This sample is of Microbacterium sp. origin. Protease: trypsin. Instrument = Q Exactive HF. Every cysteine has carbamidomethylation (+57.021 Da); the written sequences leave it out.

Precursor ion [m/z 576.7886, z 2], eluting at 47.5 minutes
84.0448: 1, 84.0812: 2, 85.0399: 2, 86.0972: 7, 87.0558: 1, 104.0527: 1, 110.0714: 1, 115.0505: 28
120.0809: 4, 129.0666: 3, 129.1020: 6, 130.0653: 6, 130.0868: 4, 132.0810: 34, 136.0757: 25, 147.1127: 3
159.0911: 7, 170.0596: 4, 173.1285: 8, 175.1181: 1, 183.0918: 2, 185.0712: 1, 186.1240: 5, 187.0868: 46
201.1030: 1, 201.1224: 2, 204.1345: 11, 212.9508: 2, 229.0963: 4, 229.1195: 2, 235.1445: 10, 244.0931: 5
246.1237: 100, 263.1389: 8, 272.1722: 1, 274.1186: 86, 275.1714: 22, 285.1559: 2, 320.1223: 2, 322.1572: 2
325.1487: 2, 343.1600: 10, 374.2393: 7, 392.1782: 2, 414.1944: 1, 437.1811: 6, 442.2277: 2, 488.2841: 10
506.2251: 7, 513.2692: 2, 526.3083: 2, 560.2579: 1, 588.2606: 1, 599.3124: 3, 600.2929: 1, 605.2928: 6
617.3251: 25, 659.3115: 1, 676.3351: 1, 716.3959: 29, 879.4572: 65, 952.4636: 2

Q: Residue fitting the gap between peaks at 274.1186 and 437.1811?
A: A residue mass of 163.0633, that of tyrosine (Y), matches the observed gap of 163.0625.

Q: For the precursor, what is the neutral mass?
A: 1151.563 Da. Working: subtract the proton mass 1.00728 from the m/z, then multiply by 2.

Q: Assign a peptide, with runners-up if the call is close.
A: SWYVENVAGK (prob. 0.99)

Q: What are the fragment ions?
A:
- imm. E-H2O, 84.0448
- imm. K-NH3, 84.0812
- imm. N, 87.0558
- internal AG, 129.0666
- y1-H2O, 129.1020
- y1-NH3, 130.0868
- imm. Y, 136.0757
- y1, 147.1127
- imm. W, 159.0911
- y2-H2O, 186.1240
- internal VE-CO, 201.1224
- y2, 204.1345
- internal VE, 229.1195
- internal YV-CO, 235.1445
- internal EN, 244.0931
- a2, 246.1237
- internal YV, 263.1389
- b2, 274.1186
- y3, 275.1714
- internal NVA, 285.1559
- internal VEN-H2O, 325.1487
- internal VEN, 343.1600
- y4, 374.2393
- b3, 437.1811
- internal VENV, 442.2277
- y5, 488.2841
- internal YVEN, 506.2251
- y6-H2O, 599.3124
- y6-NH3, 600.2929
- y6, 617.3251
- y7, 716.3959
- y8, 879.4572